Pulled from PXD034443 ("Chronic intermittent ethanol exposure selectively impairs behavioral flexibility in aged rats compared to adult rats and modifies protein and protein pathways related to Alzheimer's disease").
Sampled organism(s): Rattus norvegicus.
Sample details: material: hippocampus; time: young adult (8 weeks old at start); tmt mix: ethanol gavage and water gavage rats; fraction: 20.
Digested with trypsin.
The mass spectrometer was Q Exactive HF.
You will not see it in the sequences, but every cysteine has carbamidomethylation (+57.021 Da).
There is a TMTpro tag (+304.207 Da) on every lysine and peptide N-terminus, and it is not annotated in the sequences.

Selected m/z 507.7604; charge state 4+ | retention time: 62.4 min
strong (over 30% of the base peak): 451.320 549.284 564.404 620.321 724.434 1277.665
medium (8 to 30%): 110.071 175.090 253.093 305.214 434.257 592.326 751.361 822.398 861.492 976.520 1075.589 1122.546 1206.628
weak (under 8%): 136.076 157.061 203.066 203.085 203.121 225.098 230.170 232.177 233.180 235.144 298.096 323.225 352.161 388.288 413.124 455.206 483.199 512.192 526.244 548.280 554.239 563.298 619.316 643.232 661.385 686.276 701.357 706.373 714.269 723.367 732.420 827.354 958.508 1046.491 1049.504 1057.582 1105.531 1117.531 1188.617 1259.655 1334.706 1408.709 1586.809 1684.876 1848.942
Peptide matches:
1. EDAMAMVDHCLK, 0.99
Chemical formula: C73[13C]14H144N18[15N]4O26S3
Calculated mass: 2027.0135 Da
Intensity explained: 83%
Bonds covered: 11 of 11
Protein's organism: Rattus norvegicus
Stretches of unproven order: none
Ion assignments: 451.320: y1, 564.404: y2, 724.434: y3, 861.492: y4, 976.520: y5, 1075.589: y6, 1206.628: y7, 1277.665: y8, 1408.709: y9, 434.257: b1, 549.284: b2, 620.321: b3, 751.361: b4, 822.398: b5, 958.508: y5-H2O, 1057.582: y6-H2O, 1188.617: y7-H2O, 1259.655: y8-H2O, 592.326: a3, 723.367: a4, 175.090: int AM-CO, 203.085: int AM, 225.098: int DH-CO, 253.093: int DH, 298.096: int HC, 352.161: int VDH, 413.124: int DHC, 483.199: int MVDH, 512.192: int VDHC, 110.071: immonium H, 305.214: whole tag